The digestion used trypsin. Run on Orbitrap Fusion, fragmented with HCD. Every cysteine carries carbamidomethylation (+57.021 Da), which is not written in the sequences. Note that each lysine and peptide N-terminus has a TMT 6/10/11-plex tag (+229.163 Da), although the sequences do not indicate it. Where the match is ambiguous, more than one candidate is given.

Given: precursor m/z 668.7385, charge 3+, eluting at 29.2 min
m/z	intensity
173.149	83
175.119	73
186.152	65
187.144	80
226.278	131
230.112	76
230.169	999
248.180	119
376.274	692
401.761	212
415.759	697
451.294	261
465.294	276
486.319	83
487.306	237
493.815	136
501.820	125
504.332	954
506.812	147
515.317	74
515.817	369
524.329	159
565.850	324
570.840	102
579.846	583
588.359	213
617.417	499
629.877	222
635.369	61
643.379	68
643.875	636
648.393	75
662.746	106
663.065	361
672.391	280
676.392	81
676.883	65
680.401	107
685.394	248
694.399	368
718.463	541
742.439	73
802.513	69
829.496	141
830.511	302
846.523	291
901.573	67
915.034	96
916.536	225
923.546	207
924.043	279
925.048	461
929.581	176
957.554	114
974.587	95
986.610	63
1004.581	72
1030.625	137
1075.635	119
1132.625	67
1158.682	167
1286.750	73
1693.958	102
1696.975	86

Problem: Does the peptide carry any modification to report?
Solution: No modifications to list.

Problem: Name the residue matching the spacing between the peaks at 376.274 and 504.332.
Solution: Observed difference: 128.058. Matching residue: glutamine (Q). Residue mass: 128.059.

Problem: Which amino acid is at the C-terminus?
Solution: Lysine, symbol K.

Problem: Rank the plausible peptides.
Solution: GKGEVTQQTIQK
Confidence: secure, 99%

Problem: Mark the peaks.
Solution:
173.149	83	unassigned
175.119	73	unassigned
186.152	65	unassigned
187.144	80	unassigned
226.278	131	unassigned
230.112	76	internal TQ
230.169	999	tag ion
248.180	119	unassigned
376.274	692	y1
401.761	212	unassigned
415.759	697	b4++
451.294	261	unassigned
465.294	276	b5++
486.319	83	y2-H2O
487.306	237	y2-NH3
493.815	136	unassigned
501.820	125	unassigned
504.332	954	y2
506.812	147	b6-H2O++
515.317	74	unassigned
515.817	369	b6++
524.329	159	unassigned
565.850	324	unassigned
570.840	102	b7-H2O++
579.846	583	b7++
588.359	213	unassigned
617.417	499	y3
629.877	222	unassigned
635.369	61	unassigned
643.379	68	unassigned
643.875	636	b8++
648.393	75	unassigned
662.746	106	unassigned
663.065	361	precursor-NH3+++
672.391	280	unassigned
676.392	81	unassigned
676.883	65	unassigned
680.401	107	unassigned
685.394	248	b9-H2O++
694.399	368	b9++
718.463	541	y4
742.439	73	unassigned
802.513	69	a4
829.496	141	y5-NH3
830.511	302	b4
846.523	291	y5
901.573	67	unassigned
915.034	96	unassigned
916.536	225	unassigned
923.546	207	unassigned
924.043	279	unassigned
925.048	461	unassigned
929.581	176	b5
957.554	114	y6-NH3
974.587	95	y6
986.610	63	unassigned
1004.581	72	unassigned
1030.625	137	b6
1075.635	119	y7
1132.625	67	unassigned
1158.682	167	b7
1286.750	73	b8
1693.958	102	unassigned
1696.975	86	unassigned